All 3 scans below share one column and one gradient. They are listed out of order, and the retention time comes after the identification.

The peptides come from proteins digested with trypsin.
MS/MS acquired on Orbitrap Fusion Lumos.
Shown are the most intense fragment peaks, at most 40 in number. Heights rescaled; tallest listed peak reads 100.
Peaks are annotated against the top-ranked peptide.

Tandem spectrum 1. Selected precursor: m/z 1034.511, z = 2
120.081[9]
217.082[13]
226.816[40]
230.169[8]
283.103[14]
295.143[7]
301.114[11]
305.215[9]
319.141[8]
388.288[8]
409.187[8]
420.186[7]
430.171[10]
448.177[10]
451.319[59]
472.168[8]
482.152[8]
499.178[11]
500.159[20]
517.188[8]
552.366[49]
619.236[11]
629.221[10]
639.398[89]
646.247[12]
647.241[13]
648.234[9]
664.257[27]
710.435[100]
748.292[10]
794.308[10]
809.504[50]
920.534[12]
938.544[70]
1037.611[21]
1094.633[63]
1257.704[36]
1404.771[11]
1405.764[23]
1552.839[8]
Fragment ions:
y1 +K[TMTpro]: 451.319
y2 +T: 552.366
y3 +S: 639.398
y4 +A: 710.435
y5 +V: 809.504
y6 +E: 938.544
y7 +V: 1037.611
y8 +G: 1094.633
y9 +Y: 1257.704
y10 +F: 1404.771
b2 +SE: 217.082
b5 +EGN: 517.188
b6 +F: 664.257
y6-18: 920.534
b5-18: 499.178
b5-17: 500.159
b6-18: 646.247
internal EGN-18: 283.103
internal FF: 295.143
internal EGN: 301.114
internal GNF: 319.141
internal NFF: 409.187
Imm-F: 120.081
intact tag: 305.215
Plausible peptides:
  SEEGNFFYGVEVASTK[TMTpro]	0.99
RT: 75.8 min

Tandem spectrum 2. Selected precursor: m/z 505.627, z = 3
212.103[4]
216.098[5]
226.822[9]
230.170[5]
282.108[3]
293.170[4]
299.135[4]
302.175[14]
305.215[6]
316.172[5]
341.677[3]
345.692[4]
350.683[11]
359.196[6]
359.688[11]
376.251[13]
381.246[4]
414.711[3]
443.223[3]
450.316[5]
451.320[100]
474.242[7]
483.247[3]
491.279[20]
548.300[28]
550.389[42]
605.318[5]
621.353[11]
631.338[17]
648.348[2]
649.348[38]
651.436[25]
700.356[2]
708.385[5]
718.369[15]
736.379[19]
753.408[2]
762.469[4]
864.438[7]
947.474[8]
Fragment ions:
y1 +K[TMTpro]: 451.320
y2 +V: 550.389
y3 +T: 651.436
b1 +[TMTpro]-A: 376.251
b2 +N[Deamidated]: 491.279
b3 +G: 548.300
b4 +T: 649.348
b5 +S: 736.379
b6 +Q: 864.438
y4-17: 762.469
y4-18^2: 381.246
b4-18: 631.338
b5-18: 718.369
b7-18: 947.474
a4: 621.353
a5: 708.385
internal SQ: 216.098
intact tag: 305.215
Plausible peptides:
  [TMTpro]-AN[Deamidated]GTSQTVK[TMTpro]	0.99
RT: 37.3 min

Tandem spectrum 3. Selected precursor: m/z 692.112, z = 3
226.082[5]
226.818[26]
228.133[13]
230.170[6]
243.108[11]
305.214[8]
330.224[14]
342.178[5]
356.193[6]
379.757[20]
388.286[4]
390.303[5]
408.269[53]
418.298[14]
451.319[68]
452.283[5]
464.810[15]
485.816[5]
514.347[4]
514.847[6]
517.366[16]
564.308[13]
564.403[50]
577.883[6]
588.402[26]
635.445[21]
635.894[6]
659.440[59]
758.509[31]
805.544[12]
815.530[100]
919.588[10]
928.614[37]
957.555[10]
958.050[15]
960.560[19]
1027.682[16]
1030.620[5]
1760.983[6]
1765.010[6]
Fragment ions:
y1 +K[TMTpro]: 451.319
y2 +L: 564.403
y3 +A: 635.445
y5 +LG: 805.544
y6 +N: 919.588
b1 +[TMTpro]-I: 418.298
b2 +V: 517.366
b3 +A: 588.402
b4 +A: 659.440
b5 +V: 758.509
b6 +G: 815.530
b7 +L: 928.614
b8 +V: 1027.682
y7-17: 1030.620
a1: 390.303
internal VQ: 228.133
internal QN: 243.108
internal VQN: 342.178
internal QNL: 356.193
intact tag: 305.214
Plausible peptides:
  [TMTpro]-IVAAVGLVQNLGALK[TMTpro]	0.90
  [TMTpro]-VIAAVGLVQNLGALK[TMTpro]	0.10
RT: 91.7 min